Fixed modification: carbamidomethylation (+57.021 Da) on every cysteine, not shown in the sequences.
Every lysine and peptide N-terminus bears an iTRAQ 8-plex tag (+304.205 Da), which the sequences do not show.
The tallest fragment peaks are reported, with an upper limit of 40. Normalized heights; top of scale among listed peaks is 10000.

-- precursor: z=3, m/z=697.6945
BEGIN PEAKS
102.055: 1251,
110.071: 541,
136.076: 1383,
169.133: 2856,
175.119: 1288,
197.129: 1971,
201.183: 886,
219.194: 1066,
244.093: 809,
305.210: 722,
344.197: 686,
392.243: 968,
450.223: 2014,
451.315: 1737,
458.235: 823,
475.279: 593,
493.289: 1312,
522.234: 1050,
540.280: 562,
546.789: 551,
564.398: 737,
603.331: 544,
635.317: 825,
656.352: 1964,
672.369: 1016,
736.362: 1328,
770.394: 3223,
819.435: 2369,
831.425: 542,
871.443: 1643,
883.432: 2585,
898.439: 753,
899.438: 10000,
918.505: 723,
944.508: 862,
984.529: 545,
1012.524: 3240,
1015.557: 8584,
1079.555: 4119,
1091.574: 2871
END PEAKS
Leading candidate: STYNEIPVFTIAQ[Deamidated]M[Oxidation]R
Confidence in the match: firm
Competing matches: none close
Molecular formula: C86[13C]7H147N22[15N]O29S
Theoretical neutral mass: 2090.0661 Da
Matched intensity: 86%
Bonds covered: 11 of 14
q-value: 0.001
Protein match: Uncharacterized protein (PHATR_54197, B5Y5F3)
Protein's organism: Phaeodactylum tricornutum
Observed mass: 2090.062 Da
Order not fixed by the main ion series: P7-V8, A12-M14
Explained peaks:
y1: 175.12
y4: 522.23
y5: 635.32
y6: 736.36
y7: 883.43
y9: 1079.56
y9^2+: 540.28
b1: 392.24
b2: 493.29
b3: 656.35
b4: 770.39
b5: 899.44
b6: 1012.52
y4-CH4SO: 458.24
y6-CH4SO: 672.37
y7-CH4SO: 819.44
y8-CH4SO: 918.51
y9-CH4SO: 1015.56
b2-H2O: 475.28
b7-H2O: 1091.57
a5: 871.44
a6: 984.53
internal PV-CO: 169.13
internal PV: 197.13
internal NE: 244.09
internal PVF: 344.20
immonium E: 102.06
immonium Y: 136.08
tag ion: 305.21

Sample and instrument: The sample is from Phaeodactylum tricornutum. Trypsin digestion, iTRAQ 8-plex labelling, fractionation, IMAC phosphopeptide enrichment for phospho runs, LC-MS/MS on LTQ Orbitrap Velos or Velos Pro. Sample details: material: cells. Proteins were cut into peptides with trypsin. The data come from LTQ Orbitrap Velos.